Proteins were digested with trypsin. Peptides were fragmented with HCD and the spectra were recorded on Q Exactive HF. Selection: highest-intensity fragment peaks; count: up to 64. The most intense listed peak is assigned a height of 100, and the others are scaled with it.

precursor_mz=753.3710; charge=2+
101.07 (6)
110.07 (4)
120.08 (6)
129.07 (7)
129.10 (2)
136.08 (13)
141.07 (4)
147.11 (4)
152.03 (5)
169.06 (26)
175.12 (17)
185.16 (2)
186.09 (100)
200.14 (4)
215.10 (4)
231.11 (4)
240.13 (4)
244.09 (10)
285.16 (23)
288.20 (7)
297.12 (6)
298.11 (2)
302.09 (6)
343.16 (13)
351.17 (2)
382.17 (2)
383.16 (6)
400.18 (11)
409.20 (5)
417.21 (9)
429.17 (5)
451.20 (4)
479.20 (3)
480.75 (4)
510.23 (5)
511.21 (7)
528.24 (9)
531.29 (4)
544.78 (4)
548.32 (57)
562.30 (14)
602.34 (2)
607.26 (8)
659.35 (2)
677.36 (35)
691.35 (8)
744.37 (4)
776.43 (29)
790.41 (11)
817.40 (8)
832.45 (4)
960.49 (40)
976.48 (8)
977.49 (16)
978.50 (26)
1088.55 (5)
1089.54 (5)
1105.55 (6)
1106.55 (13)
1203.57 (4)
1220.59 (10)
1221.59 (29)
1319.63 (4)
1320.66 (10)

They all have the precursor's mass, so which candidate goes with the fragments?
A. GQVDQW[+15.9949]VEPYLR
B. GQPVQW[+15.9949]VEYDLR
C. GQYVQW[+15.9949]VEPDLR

Answer: A
The number of matched b and y ions is 13 for A, 4 for B and 4 for C.

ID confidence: high, 90%
Peak identities:
  175.12 y1
  288.20 y2
  548.32 y4
  677.36 y5
  776.43 y6
  978.50 y7
  1106.55 y8
  1221.59 y9
  1320.66 y10
  186.09 b2
  285.16 b3
  400.18 b4
  528.24 b5
  531.29 y4-NH3
  659.35 y5-H2O
  960.49 y7-H2O
  480.75 y7-H2O++
  1088.55 y8-H2O
  1089.54 y8-NH3
  544.78 y8-H2O++
  1203.57 y9-H2O
  169.06 b2-NH3
  382.17 b4-H2O
  383.16 b4-NH3
  510.23 b5-H2O
  511.21 b5-NH3
  744.37 p-H2O++
  215.10 int VD
  244.09 int DQ
  343.16 int QVD
  101.07 imm. Q
  136.08 imm. Y